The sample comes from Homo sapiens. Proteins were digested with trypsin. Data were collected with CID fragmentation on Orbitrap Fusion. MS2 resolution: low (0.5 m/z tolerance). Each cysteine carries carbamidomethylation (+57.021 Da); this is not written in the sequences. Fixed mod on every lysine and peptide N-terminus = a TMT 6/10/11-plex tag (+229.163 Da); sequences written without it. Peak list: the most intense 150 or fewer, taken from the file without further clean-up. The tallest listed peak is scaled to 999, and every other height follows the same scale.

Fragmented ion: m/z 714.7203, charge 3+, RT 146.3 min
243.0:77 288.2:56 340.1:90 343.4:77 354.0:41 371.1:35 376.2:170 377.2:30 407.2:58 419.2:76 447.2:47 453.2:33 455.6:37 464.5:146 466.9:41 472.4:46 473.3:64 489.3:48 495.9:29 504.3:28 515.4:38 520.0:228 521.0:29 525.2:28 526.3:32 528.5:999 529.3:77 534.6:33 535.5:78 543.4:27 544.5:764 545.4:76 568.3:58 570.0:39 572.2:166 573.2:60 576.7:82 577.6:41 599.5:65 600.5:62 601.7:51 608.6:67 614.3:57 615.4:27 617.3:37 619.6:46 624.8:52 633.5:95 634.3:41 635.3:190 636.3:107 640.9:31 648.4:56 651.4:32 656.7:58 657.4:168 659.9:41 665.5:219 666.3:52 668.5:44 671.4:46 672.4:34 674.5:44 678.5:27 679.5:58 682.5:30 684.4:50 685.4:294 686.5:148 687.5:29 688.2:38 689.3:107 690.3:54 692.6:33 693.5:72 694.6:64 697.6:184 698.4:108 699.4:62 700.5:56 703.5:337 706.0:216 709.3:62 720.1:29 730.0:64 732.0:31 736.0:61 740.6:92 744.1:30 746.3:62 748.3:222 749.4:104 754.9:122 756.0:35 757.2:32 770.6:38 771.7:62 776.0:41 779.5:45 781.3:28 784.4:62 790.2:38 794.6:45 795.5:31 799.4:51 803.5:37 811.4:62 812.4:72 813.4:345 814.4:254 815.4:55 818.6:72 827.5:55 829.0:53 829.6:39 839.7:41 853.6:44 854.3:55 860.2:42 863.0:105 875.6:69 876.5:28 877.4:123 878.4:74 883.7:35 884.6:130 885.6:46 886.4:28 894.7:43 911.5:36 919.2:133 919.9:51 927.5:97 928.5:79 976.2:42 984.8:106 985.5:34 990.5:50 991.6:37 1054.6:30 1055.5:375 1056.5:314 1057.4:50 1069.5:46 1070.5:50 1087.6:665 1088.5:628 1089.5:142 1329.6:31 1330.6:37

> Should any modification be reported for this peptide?
Negative.

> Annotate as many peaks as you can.
y2 288.2, y3 419.2, b7^2+ 528.5, y9^2+ 544.5, b3 572.2, b3 13C 573.2, b8^2+ 576.7, y5-18 617.3, b9^2+ 633.5, y5 635.3, y11^2+ 665.5, b4 685.4, b4 13C 686.5, b10-18^2+ or b10-17^2+ 689.3, y6 748.3, y6 13C 749.4, b11^2+ 754.9, b5 813.4, y7 877.4, y7 13C 878.4, b14-18^2+ 919.2, b6 927.5, b15^2+ 984.8, y8 990.5, y8 13C 991.6, b7 1055.5, b7 13C 1056.5, y9 1087.6, y11 1329.6

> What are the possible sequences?
VNELQNQPLELDTMLR, 99%

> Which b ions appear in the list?
b3, b4, b5, b6, b7, b8, b9, b11 and b15.

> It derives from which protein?
Nesprin-2 (SYNE2, Q8WXH0), residues 2436 to 2451.